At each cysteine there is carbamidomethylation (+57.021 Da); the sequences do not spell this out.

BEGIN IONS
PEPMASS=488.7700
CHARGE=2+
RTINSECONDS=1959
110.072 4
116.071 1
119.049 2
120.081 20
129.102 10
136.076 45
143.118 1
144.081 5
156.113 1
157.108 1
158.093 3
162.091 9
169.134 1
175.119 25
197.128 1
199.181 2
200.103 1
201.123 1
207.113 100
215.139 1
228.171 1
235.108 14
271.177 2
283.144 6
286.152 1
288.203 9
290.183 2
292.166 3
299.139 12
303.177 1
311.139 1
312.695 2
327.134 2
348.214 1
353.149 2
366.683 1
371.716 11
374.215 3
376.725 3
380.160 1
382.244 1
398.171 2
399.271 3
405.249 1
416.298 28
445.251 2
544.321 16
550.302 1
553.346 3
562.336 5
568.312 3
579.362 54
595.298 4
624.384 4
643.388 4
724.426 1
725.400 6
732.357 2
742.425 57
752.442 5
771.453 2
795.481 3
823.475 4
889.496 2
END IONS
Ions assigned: 175.119 = y1 | 288.203 = y2 | 416.298 = y3 | 579.362 = y4 | 290.183 = y4 2+ | 742.425 = y5 | 371.716 = y5 2+ | 889.496 = y6 | 445.251 = y6 2+ | 235.108 = b2 | 398.171 = b3 | 157.108 = y1-H2O | 158.093 = y1-NH3 | 271.177 = y2-NH3 | 399.271 = y3-NH3 | 562.336 = y4-NH3 | 725.400 = y5-NH3 | 380.160 = b3-H2O | 207.113 = a2 | 283.144 = int(FY-CO) | 292.166 = int(YK) | 299.139 = int(YY-CO) | 311.139 = int(FY) | 327.134 = int(YY) | 405.249 = int(YKL) | 568.312 = int(YYKL) | 120.081 = immonium F | 136.076 = immonium Y
ID: SFYYKLR
Probability correct: 0.90
PTMs: none
Precursor error: +7.8 ppm
Intensity explained: 79%
From protein: Fatty acid synthase (FASN, P49327)
Location: 2422-2428
Neutral mass: 975.525 Da

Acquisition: Organism(s): Homo sapiens. Proteins were subjected to digestion with trypsin. Fragmentation was done with HCD.